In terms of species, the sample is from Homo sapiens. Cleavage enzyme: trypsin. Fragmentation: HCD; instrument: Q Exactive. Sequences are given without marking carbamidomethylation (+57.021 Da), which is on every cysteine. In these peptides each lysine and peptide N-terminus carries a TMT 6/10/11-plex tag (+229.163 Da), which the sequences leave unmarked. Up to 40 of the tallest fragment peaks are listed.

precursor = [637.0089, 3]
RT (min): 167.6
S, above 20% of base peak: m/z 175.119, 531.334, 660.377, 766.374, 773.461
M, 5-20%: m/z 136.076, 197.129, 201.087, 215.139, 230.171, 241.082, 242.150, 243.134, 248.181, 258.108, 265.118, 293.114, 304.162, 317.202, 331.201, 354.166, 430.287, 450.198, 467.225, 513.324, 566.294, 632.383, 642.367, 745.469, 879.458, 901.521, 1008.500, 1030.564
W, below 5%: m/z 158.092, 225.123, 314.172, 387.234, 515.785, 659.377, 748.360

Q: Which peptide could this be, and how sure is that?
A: SLTELQELEAVYER
Certainty: near certain, 99%

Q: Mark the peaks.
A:
175.119 → y1 +R
304.162 → y2 +E
467.225 → y3 +Y
566.294 → y4 +V
766.374 → y6 +EA
879.458 → y7 +L
1008.500 → y8 +E
317.202 → b1 +S
430.287 → b2 +L
531.334 → b3 +T
660.377 → b4 +E
773.461 → b5 +L
901.521 → b6 +Q
1030.564 → b7 +E
158.092 → y1-NH3
450.198 → y3-NH3
748.360 → y6-H2O
513.324 → b3-H2O
642.367 → b4-H2O
632.383 → a4
745.469 → a5
197.129 → internal-LT-H2O
201.087 → internal-EA
215.139 → internal-LT
225.123 → internal-EL-H2O
242.150 → internal-LQ
243.134 → internal-EL
258.108 → internal-QE
265.118 → internal-YE-CO
293.114 → internal-YE
314.172 → internal-LEA
136.076 → imm Y
230.171 → intact tag